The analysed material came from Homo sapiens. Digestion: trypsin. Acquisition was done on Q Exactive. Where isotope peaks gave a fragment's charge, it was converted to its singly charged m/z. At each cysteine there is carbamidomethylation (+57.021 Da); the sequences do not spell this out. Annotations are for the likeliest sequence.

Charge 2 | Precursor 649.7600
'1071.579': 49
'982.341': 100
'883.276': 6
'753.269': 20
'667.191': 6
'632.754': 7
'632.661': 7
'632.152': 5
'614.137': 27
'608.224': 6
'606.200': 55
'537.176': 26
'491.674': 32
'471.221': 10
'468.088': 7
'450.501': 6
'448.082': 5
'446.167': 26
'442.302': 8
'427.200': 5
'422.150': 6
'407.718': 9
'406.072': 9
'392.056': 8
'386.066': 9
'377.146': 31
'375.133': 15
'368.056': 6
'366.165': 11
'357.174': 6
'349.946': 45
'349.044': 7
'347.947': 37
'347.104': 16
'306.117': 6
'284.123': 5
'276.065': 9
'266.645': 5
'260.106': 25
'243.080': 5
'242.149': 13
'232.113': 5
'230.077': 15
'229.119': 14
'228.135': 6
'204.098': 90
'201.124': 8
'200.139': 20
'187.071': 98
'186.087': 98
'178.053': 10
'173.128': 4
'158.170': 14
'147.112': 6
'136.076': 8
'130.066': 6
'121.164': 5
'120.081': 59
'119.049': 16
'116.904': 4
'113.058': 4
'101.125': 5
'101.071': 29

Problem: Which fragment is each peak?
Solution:
ion	m/z
immonium Q	101.071
immonium F	120.081
y2-H2O	186.087
y2-NH3	187.071
int(DL-CO)	201.124
y2	204.098
int(DL)	229.119
int(ND)	230.077
a2	232.113
int(LQ)	242.149
b2	260.106
int(CD)	276.065
int(CDA)	347.104
int(DLQ)	357.174
b3	375.133
int(FND)	377.146
int(CFN)	422.150
b4	446.167
int(NDLQ)	471.221
int(CFND)	537.176
b5	606.200
b6	753.269
b8	982.341

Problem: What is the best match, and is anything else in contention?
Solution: VCDACFNDLQG
Confidence in the match: firm, 99%